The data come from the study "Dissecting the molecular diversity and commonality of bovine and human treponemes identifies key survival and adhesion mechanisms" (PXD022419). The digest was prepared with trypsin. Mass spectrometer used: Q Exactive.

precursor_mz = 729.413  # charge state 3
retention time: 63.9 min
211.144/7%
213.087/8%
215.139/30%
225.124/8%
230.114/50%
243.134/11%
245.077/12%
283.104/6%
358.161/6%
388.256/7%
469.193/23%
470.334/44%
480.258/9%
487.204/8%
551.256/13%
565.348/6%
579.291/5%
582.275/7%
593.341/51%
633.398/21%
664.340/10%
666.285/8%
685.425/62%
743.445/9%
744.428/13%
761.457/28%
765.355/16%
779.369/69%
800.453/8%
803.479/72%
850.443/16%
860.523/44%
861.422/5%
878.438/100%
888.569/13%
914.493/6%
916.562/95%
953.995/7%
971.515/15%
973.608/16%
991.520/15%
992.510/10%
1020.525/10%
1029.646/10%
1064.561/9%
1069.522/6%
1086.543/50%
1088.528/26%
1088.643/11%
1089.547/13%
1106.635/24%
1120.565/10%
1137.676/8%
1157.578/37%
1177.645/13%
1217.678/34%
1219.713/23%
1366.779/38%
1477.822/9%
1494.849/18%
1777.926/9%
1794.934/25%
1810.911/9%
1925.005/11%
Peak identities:
* 215.139 = b2
* 388.256 = y3
* 480.258 = b5
* 565.348 = a6
* 579.291 = y11 2+
* 593.341 = b6
* 685.425 = y6
* 800.453 = y7
* 803.479 = b8
* 888.569 = a9
* 914.493 = y8
* 916.562 = b9
* 971.515 = y9
* 1029.646 = b10
* 1069.522 = y10-NH3
* 1086.543 = y10
* 1157.578 = y11
Match: TLAHGIPLLLAN[+0.9840]GNDPSLLQK
Match confidence: secure, 99%
Molecular formula: C98H164N26O30; Calculated mass: 2185.2107 Da; Matched intensity: 35%; Backbone bonds with an ion: 12 of 20; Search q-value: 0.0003; Source protein: Glutamate 5-kinase (proB, A0AAE6M7B3); Residues: 229-249; Precursor neutral mass: 2185.217 Da; Stretches of unproven order: T1-L2, A3-G5, P7-L8, P16-L18, L19-K21